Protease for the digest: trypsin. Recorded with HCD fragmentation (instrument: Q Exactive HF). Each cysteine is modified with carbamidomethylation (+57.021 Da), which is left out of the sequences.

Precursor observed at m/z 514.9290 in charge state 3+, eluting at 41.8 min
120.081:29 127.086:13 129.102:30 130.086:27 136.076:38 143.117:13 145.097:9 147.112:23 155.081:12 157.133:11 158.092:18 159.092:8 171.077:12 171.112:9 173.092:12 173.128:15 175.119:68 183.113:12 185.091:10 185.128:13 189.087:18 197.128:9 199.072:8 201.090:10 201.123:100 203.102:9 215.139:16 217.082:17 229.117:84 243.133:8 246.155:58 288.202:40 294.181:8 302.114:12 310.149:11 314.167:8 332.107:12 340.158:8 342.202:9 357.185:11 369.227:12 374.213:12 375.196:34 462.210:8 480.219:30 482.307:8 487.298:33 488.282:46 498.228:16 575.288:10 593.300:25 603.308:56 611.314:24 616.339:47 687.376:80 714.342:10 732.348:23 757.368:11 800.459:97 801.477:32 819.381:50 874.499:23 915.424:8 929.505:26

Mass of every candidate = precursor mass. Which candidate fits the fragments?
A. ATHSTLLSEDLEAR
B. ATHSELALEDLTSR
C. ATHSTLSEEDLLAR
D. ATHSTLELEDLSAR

A
Per candidate, the matched b and y ions number 11 for A, 3 for B, 7 for C and 6 for D.

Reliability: confident
Peaks accounted for: 145.097 a2; 155.081 b2-H2O; 158.092 y1-NH3; 173.092 b2; 175.119 y1; 246.155 y2; 310.149 b3; 314.167 int(LEA); 332.107 int(SED); 357.185 y3-H2O; 375.196 y3; 480.219 b5-H2O; 488.282 y4; 498.228 b5; 593.300 b6-H2O; 603.308 y5; 611.314 b6; 714.342 y6-H2O; 732.348 y6; 819.381 y7
Apparently also in the isolation window: VELAELQAR (2+), giving 229.117 b2; 342.202 b3; 374.213 y3; 487.298 y4; 616.339 y5; 687.376 y6; 800.459 y7; 929.505 y8